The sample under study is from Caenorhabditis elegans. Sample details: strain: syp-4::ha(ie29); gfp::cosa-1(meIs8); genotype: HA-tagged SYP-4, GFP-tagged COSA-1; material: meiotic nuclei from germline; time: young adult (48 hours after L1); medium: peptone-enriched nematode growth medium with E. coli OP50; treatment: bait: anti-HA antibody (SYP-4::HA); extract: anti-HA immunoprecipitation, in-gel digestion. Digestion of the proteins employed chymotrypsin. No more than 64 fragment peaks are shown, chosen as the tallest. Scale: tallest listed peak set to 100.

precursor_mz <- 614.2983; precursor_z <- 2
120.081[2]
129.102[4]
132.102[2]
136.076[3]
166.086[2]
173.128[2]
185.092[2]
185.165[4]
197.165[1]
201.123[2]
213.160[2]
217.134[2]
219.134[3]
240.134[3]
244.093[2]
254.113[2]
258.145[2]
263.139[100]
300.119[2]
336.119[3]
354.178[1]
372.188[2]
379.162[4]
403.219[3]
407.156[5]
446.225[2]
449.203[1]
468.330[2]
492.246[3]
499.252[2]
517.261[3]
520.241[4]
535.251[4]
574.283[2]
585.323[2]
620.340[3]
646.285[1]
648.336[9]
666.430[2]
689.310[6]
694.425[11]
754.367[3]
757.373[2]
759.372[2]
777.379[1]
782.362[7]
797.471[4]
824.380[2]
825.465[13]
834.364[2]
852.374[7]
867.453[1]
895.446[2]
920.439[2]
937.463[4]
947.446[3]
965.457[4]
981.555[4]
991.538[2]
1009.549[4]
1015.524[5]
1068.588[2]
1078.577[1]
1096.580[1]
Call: TSEKAGDYIPF (99%)
Error: +0.1 ppm
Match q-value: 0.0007
From protein: Pescadillo homolog (lpd-7, Q95Y89)
Location: 410-420
Neutral mass: 1226.582 Da
Peak assignments: 120.081 immonium F, 136.076 immonium Y, 166.086 y1, 240.134 internal EK-H2O, 244.093 internal AGD, 258.145 internal EK, 263.139 y2, 300.119 b3-H2O, 336.119 internal GDY, 372.188 internal KAGD, 407.156 internal AGDY, 446.225 b4, 449.203 internal GDYI, 499.252 b5-H2O, 517.261 b5, 574.283 b6, 689.310 b7, 824.380 a8, 834.364 b8-H2O, 852.374 b8, 937.463 a9, 947.446 b9-H2O, 965.457 b9